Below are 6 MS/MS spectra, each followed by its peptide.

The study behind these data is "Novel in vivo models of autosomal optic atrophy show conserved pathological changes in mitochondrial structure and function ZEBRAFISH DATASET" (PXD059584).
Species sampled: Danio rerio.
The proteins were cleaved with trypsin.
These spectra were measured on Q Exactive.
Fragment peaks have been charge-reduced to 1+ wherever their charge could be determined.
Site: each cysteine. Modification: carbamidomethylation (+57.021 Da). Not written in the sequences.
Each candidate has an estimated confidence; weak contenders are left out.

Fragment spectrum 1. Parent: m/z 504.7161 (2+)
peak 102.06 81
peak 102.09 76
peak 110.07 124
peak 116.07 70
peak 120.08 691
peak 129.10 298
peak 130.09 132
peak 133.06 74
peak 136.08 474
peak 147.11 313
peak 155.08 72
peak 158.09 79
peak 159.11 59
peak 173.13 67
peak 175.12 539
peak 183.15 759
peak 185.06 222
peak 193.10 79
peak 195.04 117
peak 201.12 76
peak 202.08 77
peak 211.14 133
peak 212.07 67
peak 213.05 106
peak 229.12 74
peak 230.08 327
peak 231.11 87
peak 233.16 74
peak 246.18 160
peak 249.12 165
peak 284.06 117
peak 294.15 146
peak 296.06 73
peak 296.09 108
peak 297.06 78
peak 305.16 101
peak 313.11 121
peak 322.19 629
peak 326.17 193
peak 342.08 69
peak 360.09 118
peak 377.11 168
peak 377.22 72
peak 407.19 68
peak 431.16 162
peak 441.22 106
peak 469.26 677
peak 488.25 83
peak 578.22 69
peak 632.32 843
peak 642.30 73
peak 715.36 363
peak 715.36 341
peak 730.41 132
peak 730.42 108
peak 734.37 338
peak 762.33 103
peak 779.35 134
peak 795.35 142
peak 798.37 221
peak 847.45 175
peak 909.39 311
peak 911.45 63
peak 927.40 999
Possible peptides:
1. DNM(ox)YFFR | 99%
Mods: oxidation on M3
Share of listed intensity explained: 43%
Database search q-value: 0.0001
What each peak is:
peak 102.06 81 unassigned
peak 102.09 76 unassigned
peak 110.07 124 unassigned
peak 116.07 70 unassigned
peak 120.08 691 imm. F
peak 129.10 298 unassigned
peak 130.09 132 unassigned
peak 133.06 74 unassigned
peak 136.08 474 imm. Y
peak 147.11 313 unassigned
peak 155.08 72 unassigned
peak 158.09 79 y1-17
peak 159.11 59 unassigned
peak 173.13 67 unassigned
peak 175.12 539 y1
peak 183.15 759 unassigned
peak 185.06 222 unassigned
peak 193.10 79 unassigned
peak 195.04 117 unassigned
peak 201.12 76 unassigned
peak 202.08 77 a2
peak 211.14 133 unassigned
peak 212.07 67 b2-18
peak 213.05 106 b2-17
peak 229.12 74 unassigned
peak 230.08 327 b2
peak 231.11 87 unassigned
peak 233.16 74 unassigned
peak 246.18 160 unassigned
peak 249.12 165 unassigned
peak 284.06 117 unassigned
peak 294.15 146 unassigned
peak 296.06 73 unassigned
peak 296.09 108 unassigned
peak 297.06 78 unassigned
peak 305.16 101 y2-17
peak 313.11 121 b3-64
peak 322.19 629 y2
peak 326.17 193 unassigned
peak 342.08 69 unassigned
peak 360.09 118 b3-17
peak 377.11 168 b3
peak 377.22 72 unassigned
peak 407.19 68 unassigned
peak 431.16 162 unassigned
peak 441.22 106 unassigned
peak 469.26 677 y3
peak 488.25 83 unassigned
peak 578.22 69 unassigned
peak 632.32 843 y4
peak 642.30 73 unassigned
peak 715.36 363 y5-64
peak 715.36 341 unassigned
peak 730.41 132 unassigned
peak 730.42 108 unassigned
peak 734.37 338 unassigned
peak 762.33 103 y5-17
peak 779.35 134 y5
peak 795.35 142 unassigned
peak 798.37 221 unassigned
peak 847.45 175 unassigned
peak 909.39 311 unassigned
peak 911.45 63 unassigned
peak 927.40 999 unassigned

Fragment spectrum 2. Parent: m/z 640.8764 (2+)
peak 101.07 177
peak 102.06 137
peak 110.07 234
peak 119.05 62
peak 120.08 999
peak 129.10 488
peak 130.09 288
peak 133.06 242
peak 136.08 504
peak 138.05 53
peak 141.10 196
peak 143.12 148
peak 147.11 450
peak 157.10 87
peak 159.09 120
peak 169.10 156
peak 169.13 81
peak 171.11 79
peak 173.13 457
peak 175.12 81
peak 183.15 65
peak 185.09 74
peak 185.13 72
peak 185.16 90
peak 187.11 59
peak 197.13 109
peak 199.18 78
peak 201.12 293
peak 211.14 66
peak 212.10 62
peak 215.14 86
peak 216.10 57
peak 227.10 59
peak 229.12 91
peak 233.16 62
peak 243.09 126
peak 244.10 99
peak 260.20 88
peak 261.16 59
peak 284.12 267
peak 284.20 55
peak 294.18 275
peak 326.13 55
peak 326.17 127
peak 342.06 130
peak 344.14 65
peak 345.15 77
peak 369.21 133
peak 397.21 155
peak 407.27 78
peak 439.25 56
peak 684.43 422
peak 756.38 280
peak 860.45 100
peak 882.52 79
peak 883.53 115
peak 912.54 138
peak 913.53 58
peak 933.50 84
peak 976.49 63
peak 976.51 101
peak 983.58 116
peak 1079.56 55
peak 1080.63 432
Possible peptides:
1. TVPADIPLDIVK | 90%
Mods: none
Share of listed intensity explained: 37%
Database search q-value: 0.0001
What each peak is:
peak 101.07 177 unassigned
peak 102.06 137 unassigned
peak 110.07 234 unassigned
peak 119.05 62 unassigned
peak 120.08 999 unassigned
peak 129.10 488 y1-18
peak 130.09 288 y1-17
peak 133.06 242 unassigned
peak 136.08 504 unassigned
peak 138.05 53 unassigned
peak 141.10 196 unassigned
peak 143.12 148 unassigned
peak 147.11 450 y1
peak 157.10 87 unassigned
peak 159.09 120 unassigned
peak 169.10 156 unassigned
peak 169.13 81 unassigned
peak 171.11 79 unassigned
peak 173.13 457 a2
peak 175.12 81 unassigned
peak 183.15 65 unassigned
peak 185.09 74 unassigned
peak 185.13 72 unassigned
peak 185.16 90 unassigned
peak 187.11 59 unassigned
peak 197.13 109 unassigned
peak 199.18 78 unassigned
peak 201.12 293 b2
peak 211.14 66 unassigned
peak 212.10 62 unassigned
peak 215.14 86 unassigned
peak 216.10 57 unassigned
peak 227.10 59 unassigned
peak 229.12 91 unassigned
peak 233.16 62 unassigned
peak 243.09 126 unassigned
peak 244.10 99 unassigned
peak 260.20 88 unassigned
peak 261.16 59 unassigned
peak 284.12 267 internal PAD
peak 284.20 55 unassigned
peak 294.18 275 unassigned
peak 326.13 55 unassigned
peak 326.17 127 internal DIP
peak 342.06 130 unassigned
peak 344.14 65 unassigned
peak 345.15 77 unassigned
peak 369.21 133 b4
peak 397.21 155 internal PADI
peak 407.27 78 unassigned
peak 439.25 56 internal DIPL
peak 684.43 422 y6
peak 756.38 280 unassigned
peak 860.45 100 unassigned
peak 882.52 79 unassigned
peak 883.53 115 unassigned
peak 912.54 138 y8
peak 913.53 58 unassigned
peak 933.50 84 unassigned
peak 976.49 63 unassigned
peak 976.51 101 unassigned
peak 983.58 116 y9
peak 1079.56 55 unassigned
peak 1080.63 432 y10

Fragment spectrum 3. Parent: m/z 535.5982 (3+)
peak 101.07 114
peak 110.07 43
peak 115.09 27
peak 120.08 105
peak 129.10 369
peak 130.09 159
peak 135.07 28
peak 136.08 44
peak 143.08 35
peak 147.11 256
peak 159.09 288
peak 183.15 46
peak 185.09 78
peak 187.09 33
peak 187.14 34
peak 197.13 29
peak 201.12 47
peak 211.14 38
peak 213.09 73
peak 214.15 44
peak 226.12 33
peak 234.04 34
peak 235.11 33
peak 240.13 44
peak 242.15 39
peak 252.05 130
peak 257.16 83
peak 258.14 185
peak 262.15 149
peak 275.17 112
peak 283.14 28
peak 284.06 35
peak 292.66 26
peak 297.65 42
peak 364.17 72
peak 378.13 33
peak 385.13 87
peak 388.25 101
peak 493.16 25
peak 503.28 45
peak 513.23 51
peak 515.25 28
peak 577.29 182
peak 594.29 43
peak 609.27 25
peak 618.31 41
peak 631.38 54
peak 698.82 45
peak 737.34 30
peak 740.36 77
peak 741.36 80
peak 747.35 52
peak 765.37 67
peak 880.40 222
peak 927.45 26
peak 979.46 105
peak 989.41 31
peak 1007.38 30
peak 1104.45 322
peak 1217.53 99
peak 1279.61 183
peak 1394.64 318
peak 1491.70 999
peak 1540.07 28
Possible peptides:
1. IPDGDKVDFDDIQK | 99%
Mods: none
Share of listed intensity explained: 65%
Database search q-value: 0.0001
What each peak is:
peak 101.07 114 imm. Q
peak 110.07 43 unassigned
peak 115.09 27 unassigned
peak 120.08 105 imm. F
peak 129.10 369 y1-18
peak 130.09 159 y1-17
peak 135.07 28 unassigned
peak 136.08 44 unassigned
peak 143.08 35 unassigned
peak 147.11 256 y1
peak 159.09 288 unassigned
peak 183.15 46 a2
peak 185.09 78 internal PD-28
peak 187.09 33 unassigned
peak 187.14 34 unassigned
peak 197.13 29 unassigned
peak 201.12 47 unassigned
peak 211.14 38 b2
peak 213.09 73 internal PD
peak 214.15 44 internal IQ-28
peak 226.12 33 unassigned
peak 234.04 34 unassigned
peak 235.11 33 unassigned
peak 240.13 44 unassigned
peak 242.15 39 internal IQ
peak 252.05 130 unassigned
peak 257.16 83 y2-18
peak 258.14 185 y2-17
peak 262.15 149 unassigned
peak 275.17 112 y2
peak 283.14 28 unassigned
peak 284.06 35 unassigned
peak 292.66 26 unassigned
peak 297.65 42 unassigned
peak 364.17 72 unassigned
peak 378.13 33 internal DFD
peak 385.13 87 internal PDGD
peak 388.25 101 y3
peak 493.16 25 internal DFDD
peak 503.28 45 y4
peak 513.23 51 internal PDGDK
peak 515.25 28 unassigned
peak 577.29 182 unassigned
peak 594.29 43 unassigned
peak 609.27 25 b11^2
peak 618.31 41 y5
peak 631.38 54 unassigned
peak 698.82 45 unassigned
peak 737.34 30 y13-18^2
peak 740.36 77 unassigned
peak 741.36 80 unassigned
peak 747.35 52 unassigned
peak 765.37 67 y6
peak 880.40 222 y7
peak 927.45 26 unassigned
peak 979.46 105 y8
peak 989.41 31 unassigned
peak 1007.38 30 unassigned
peak 1104.45 322 unassigned
peak 1217.53 99 b11
peak 1279.61 183 y11
peak 1394.64 318 y12
peak 1491.70 999 y13
peak 1540.07 28 unassigned

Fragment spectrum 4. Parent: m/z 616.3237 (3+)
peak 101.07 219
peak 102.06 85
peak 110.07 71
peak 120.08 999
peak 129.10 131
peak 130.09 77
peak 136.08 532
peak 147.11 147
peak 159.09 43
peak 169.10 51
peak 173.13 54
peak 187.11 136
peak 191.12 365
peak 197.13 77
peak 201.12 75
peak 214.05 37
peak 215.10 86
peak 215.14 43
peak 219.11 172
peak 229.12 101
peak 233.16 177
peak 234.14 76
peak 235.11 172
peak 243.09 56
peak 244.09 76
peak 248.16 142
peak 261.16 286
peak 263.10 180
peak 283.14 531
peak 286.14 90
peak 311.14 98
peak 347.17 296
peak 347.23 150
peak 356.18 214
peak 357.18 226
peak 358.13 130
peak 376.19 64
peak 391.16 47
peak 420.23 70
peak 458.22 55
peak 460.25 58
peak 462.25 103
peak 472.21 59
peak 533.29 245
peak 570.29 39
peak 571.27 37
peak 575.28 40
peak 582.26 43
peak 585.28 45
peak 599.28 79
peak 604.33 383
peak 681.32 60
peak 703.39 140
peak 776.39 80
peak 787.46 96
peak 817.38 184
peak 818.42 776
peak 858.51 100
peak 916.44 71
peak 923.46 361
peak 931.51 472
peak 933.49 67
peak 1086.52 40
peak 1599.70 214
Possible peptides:
1. AFQIDQNVIDVAADVTK | 99%
Mods: none
Share of listed intensity explained: 59%
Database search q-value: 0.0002
What each peak is:
peak 101.07 219 imm. Q
peak 102.06 85 unassigned
peak 110.07 71 unassigned
peak 120.08 999 imm. F
peak 129.10 131 y1-18
peak 130.09 77 y1-17
peak 136.08 532 unassigned
peak 147.11 147 y1
peak 159.09 43 unassigned
peak 169.10 51 unassigned
peak 173.13 54 internal VT-28
peak 187.11 136 internal DV-28
peak 191.12 365 a2
peak 197.13 77 unassigned
peak 201.12 75 internal VT
peak 214.05 37 unassigned
peak 215.10 86 internal DV
peak 215.14 43 unassigned
peak 219.11 172 b2
peak 229.12 101 internal ID
peak 233.16 177 unassigned
peak 234.14 76 unassigned
peak 235.11 172 unassigned
peak 243.09 56 unassigned
peak 244.09 76 internal DQ
peak 248.16 142 y2
peak 261.16 286 unassigned
peak 263.10 180 unassigned
peak 283.14 531 unassigned
peak 286.14 90 internal DVA
peak 311.14 98 unassigned
peak 347.17 296 b3
peak 347.23 150 y3
peak 356.18 214 unassigned
peak 357.18 226 internal QID
peak 358.13 130 internal DQN
peak 376.19 64 unassigned
peak 391.16 47 unassigned
peak 420.23 70 unassigned
peak 458.22 55 unassigned
peak 460.25 58 b4
peak 462.25 103 y4
peak 472.21 59 unassigned
peak 533.29 245 y5
peak 570.29 39 unassigned
peak 571.27 37 unassigned
peak 575.28 40 b5
peak 582.26 43 unassigned
peak 585.28 45 unassigned
peak 599.28 79 unassigned
peak 604.33 383 y6
peak 681.32 60 unassigned
peak 703.39 140 y7
peak 776.39 80 unassigned
peak 787.46 96 unassigned
peak 817.38 184 b7
peak 818.42 776 y8
peak 858.51 100 unassigned
peak 916.44 71 b8
peak 923.46 361 unassigned
peak 931.51 472 y9
peak 933.49 67 unassigned
peak 1086.52 40 unassigned
peak 1599.70 214 unassigned

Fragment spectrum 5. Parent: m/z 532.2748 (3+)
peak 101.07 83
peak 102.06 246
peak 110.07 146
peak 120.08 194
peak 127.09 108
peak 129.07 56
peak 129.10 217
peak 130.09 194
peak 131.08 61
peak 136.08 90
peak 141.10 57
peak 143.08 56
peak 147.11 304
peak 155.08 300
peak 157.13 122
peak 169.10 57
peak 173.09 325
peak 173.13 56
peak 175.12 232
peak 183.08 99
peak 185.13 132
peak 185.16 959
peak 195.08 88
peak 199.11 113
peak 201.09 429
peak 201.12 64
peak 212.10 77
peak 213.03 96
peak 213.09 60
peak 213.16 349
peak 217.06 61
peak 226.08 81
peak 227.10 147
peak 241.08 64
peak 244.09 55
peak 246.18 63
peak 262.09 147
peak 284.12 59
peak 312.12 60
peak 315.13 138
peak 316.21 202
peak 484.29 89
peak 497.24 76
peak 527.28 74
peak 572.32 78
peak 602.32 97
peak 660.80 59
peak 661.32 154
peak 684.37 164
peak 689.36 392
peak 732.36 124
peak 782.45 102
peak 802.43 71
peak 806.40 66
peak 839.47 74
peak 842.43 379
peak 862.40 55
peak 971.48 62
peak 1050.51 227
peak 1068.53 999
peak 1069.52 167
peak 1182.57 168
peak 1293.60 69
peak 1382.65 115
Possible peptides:
1. VLAENPEGTAEHTVK | 99%
Mods: none
Share of listed intensity explained: 68%
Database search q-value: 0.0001
What each peak is:
peak 101.07 83 unassigned
peak 102.06 246 imm. E
peak 110.07 146 imm. H
peak 120.08 194 unassigned
peak 127.09 108 unassigned
peak 129.07 56 unassigned
peak 129.10 217 y1-18
peak 130.09 194 y1-17
peak 131.08 61 unassigned
peak 136.08 90 unassigned
peak 141.10 57 unassigned
peak 143.08 56 unassigned
peak 147.11 304 y1
peak 155.08 300 internal TA-18
peak 157.13 122 internal LA-28
peak 169.10 57 unassigned
peak 173.09 325 internal TA
peak 173.13 56 internal TV-28
peak 175.12 232 unassigned
peak 183.08 99 internal AE-18
peak 185.13 132 internal LA
peak 185.16 959 a2
peak 195.08 88 unassigned
peak 199.11 113 internal PE-28
peak 201.09 429 internal AE
peak 201.12 64 internal TV
peak 212.10 77 internal NP
peak 213.03 96 unassigned
peak 213.09 60 unassigned
peak 213.16 349 b2
peak 217.06 61 unassigned
peak 226.08 81 internal EN-18
peak 227.10 147 internal PE
peak 241.08 64 unassigned
peak 244.09 55 internal EN
peak 246.18 63 y2
peak 262.09 147 unassigned
peak 284.12 59 internal PEG
peak 312.12 60 unassigned
peak 315.13 138 internal AEN
peak 316.21 202 unassigned
peak 484.29 89 y4
peak 497.24 76 unassigned
peak 527.28 74 b5
peak 572.32 78 unassigned
peak 602.32 97 unassigned
peak 660.80 59 unassigned
peak 661.32 154 unassigned
peak 684.37 164 y6
peak 689.36 392 unassigned
peak 732.36 124 unassigned
peak 782.45 102 unassigned
peak 802.43 71 unassigned
peak 806.40 66 unassigned
peak 839.47 74 unassigned
peak 842.43 379 y8
peak 862.40 55 unassigned
peak 971.48 62 y9
peak 1050.51 227 y10-18
peak 1068.53 999 y10
peak 1069.52 167 unassigned
peak 1182.57 168 y11
peak 1293.60 69 y12-18
peak 1382.65 115 y13

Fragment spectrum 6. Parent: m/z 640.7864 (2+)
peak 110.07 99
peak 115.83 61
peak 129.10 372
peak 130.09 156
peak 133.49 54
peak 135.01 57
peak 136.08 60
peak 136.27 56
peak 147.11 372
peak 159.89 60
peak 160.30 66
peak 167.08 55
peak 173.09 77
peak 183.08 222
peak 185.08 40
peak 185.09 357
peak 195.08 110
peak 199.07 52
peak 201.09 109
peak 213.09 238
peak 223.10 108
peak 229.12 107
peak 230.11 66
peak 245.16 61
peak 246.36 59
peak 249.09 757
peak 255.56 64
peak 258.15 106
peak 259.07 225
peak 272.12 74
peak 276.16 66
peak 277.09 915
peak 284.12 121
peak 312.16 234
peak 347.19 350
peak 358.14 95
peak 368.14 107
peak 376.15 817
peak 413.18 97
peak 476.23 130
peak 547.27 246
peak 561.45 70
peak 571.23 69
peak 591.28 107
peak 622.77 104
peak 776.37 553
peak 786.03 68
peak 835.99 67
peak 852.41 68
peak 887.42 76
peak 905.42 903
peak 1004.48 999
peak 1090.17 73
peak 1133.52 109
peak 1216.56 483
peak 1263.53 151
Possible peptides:
1. M(ox)EVETQAEAEK | 99%
Mods: oxidation on M1
Share of listed intensity explained: 74%
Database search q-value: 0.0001
What each peak is:
peak 110.07 99 unassigned
peak 115.83 61 unassigned
peak 129.10 372 y1-18
peak 130.09 156 y1-17
peak 133.49 54 unassigned
peak 135.01 57 unassigned
peak 136.08 60 unassigned
peak 136.27 56 unassigned
peak 147.11 372 y1
peak 159.89 60 unassigned
peak 160.30 66 unassigned
peak 167.08 55 unassigned
peak 173.09 77 internal AE-28
peak 183.08 222 internal AE-18
peak 185.08 40 unassigned
peak 185.09 357 unassigned
peak 195.08 110 unassigned
peak 199.07 52 unassigned
peak 201.09 109 internal AE
peak 213.09 238 b2-64
peak 223.10 108 unassigned
peak 229.12 107 internal EV
peak 230.11 66 internal TQ
peak 245.16 61 unassigned
peak 246.36 59 unassigned
peak 249.09 757 a2
peak 255.56 64 unassigned
peak 258.15 106 y2-18
peak 259.07 225 b2-18
peak 272.12 74 internal AEA
peak 276.16 66 y2
peak 277.09 915 b2
peak 284.12 121 unassigned
peak 312.16 234 b3-64
peak 347.19 350 y3
peak 358.14 95 b3-18
peak 368.14 107 unassigned
peak 376.15 817 b3
peak 413.18 97 unassigned
peak 476.23 130 y4
peak 547.27 246 y5
peak 561.45 70 unassigned
peak 571.23 69 unassigned
peak 591.28 107 unassigned
peak 622.77 104 unassigned
peak 776.37 553 y7
peak 786.03 68 unassigned
peak 835.99 67 unassigned
peak 852.41 68 unassigned
peak 887.42 76 y8-18
peak 905.42 903 y8
peak 1004.48 999 y9
peak 1090.17 73 unassigned
peak 1133.52 109 y10
peak 1216.56 483 unassigned
peak 1263.53 151 unassigned